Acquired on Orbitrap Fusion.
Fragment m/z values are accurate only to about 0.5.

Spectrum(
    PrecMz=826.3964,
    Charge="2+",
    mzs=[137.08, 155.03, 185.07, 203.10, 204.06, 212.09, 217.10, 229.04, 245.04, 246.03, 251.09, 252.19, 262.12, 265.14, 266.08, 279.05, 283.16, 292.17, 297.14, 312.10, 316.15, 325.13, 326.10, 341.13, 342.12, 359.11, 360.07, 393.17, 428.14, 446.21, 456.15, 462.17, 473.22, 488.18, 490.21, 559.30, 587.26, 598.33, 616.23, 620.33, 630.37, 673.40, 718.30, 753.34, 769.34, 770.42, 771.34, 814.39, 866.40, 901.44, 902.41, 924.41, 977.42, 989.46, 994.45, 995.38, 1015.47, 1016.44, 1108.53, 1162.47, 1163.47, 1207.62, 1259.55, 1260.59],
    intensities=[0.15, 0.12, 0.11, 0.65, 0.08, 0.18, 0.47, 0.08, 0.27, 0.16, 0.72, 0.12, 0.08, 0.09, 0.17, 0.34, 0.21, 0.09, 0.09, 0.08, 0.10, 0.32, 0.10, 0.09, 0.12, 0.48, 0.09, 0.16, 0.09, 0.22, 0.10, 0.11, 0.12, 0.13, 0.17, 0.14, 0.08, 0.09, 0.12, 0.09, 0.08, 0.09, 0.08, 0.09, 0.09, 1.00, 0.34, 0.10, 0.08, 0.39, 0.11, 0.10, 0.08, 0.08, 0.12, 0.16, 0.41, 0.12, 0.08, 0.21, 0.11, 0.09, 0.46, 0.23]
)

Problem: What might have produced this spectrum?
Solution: FMNPFNMPNLYQK(+8), 99%

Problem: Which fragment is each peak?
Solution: 137.08: y1-H2O, 155.03: y1, 251.09: a2, 262.12: b2-NH3, 265.14: y2-H2O, 266.08: y2-NH3, 279.05: b2, 283.16: y2, 393.17: b3, 428.14: y3-H2O, 446.21: y3, 462.17: a4, 473.22: b4-NH3, 490.21: b4, 559.30: y4, 620.33: b5-NH3, 630.37: y10²⁺, 673.40: y5, 753.34: y6-NH3 or y12²⁺, 770.42: y6, 771.34: y6 13C, 901.44: y7, 902.41: y7 13C, 1015.47: y8, 1016.44: y8 13C, 1162.47: y9, 1163.47: y9 13C, 1259.55: y10, 1260.59: y10 13C

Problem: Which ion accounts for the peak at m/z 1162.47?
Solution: m/z 1162.47 represents y9, namely the last 9 residues (FNMPNLYQK), charge 1+.

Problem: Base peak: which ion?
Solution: The identity of the m/z 770.42 peak is y6: the last 6 residues (PNLYQK), charge 1+.

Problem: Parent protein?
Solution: Stress-induced-phosphoprotein 1 (STIP1, P31948), residues 124 to 136.